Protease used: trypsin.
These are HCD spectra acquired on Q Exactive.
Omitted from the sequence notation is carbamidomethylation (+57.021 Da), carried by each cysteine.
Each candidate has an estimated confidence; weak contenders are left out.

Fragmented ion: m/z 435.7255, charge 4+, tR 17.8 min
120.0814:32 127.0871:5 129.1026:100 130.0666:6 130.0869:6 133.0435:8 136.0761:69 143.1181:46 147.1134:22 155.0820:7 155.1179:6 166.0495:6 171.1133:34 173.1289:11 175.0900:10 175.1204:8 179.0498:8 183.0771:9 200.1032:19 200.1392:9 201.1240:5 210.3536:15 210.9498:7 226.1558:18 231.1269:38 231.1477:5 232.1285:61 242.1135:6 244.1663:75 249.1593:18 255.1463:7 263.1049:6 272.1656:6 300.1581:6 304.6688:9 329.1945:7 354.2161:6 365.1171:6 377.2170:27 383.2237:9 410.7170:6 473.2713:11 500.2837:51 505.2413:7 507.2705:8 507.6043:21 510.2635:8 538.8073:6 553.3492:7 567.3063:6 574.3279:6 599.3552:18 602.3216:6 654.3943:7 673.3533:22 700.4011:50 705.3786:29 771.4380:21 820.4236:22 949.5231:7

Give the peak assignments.
m/z 147.1134: y1
m/z 244.1663: y2
m/z 473.2713: y4
m/z 602.3216: y5
m/z 673.3533: y6
m/z 820.4236: y7
m/z 410.7170: y7²⁺
m/z 538.8073: y9²⁺
m/z 574.3279: y10²⁺
m/z 383.2237: y10³⁺
m/z 705.3786: y12²⁺
m/z 129.1026: y1-H2O
m/z 130.0869: y1-NH3
m/z 226.1558: y2-H2O
m/z 354.2161: y3-H2O
m/z 175.0900: a2
m/z 120.0814: imm F

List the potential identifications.
- MAQFDAKKFAETQPK, firm

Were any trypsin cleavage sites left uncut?
n = 2; after K7 and K8.

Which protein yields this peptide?
Elongation factor 1-gamma (EEF1G, P26641), residues 213 to 227.

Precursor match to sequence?
The theoretical m/z is 435.7251, which gives an error of +0.9 ppm.

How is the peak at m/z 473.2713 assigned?
For m/z 473.2713, the assignment is y4: the last 4 residues (TQPK), charge 1+.